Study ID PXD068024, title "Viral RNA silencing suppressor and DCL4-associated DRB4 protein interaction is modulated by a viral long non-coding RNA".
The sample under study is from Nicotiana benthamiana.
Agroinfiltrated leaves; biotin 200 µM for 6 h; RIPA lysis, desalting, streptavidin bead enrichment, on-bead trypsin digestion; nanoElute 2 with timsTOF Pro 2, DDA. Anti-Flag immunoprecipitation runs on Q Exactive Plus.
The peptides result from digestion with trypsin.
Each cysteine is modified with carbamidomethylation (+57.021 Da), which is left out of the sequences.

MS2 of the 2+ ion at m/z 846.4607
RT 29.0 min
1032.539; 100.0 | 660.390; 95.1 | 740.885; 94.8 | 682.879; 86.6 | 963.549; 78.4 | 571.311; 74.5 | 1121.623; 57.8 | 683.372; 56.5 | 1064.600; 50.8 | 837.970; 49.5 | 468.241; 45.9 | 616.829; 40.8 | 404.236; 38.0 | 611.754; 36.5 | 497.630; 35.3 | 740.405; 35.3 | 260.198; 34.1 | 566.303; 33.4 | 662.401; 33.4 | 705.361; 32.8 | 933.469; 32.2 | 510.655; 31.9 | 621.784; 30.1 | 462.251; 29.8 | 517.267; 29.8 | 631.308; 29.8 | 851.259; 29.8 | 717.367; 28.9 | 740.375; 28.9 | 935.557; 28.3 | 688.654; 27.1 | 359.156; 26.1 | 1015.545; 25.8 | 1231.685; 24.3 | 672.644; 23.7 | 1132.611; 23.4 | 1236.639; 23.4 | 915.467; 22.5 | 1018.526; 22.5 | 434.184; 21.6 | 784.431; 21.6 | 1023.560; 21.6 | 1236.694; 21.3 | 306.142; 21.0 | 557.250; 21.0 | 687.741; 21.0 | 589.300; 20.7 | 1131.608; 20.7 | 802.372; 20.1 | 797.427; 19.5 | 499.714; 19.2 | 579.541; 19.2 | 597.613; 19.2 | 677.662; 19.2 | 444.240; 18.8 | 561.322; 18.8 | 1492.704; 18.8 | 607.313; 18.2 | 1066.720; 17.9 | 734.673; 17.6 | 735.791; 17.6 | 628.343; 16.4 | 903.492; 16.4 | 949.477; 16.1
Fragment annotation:
| m/z | ion |
|---|---|
| 260.198 | y2 |
| 359.156 | internal-DKD |
| 444.240 | y4-H2O |
| 462.251 | y4 |
| 561.322 | y5 |
| 566.303 | b11++ |
| 571.311 | b5 |
| 660.390 | y6 |
| 682.879 | y13++ |
| 740.375 | y14++ |
| 915.467 | b9-H2O |
| 933.469 | b9 |
| 963.549 | y9 |
| 1032.539 | b10 |
| 1064.600 | y10 |
| 1121.623 | y11 |
| 1131.608 | b11 |
| 1132.611 | b11 iso1 |
| 1236.639 | y12 |
Suggested sequence: VLDKDGTGFVVVSDLK
Confidence: 0.99
Modified residues: none | Chemical formula: C76H126N18O25 | Calculated monoisotopic mass: 1690.9142 Da | Explained intensity: 41% | Bonds covered: 11 of 15 | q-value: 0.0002 | Neutral mass: 1690.907 Da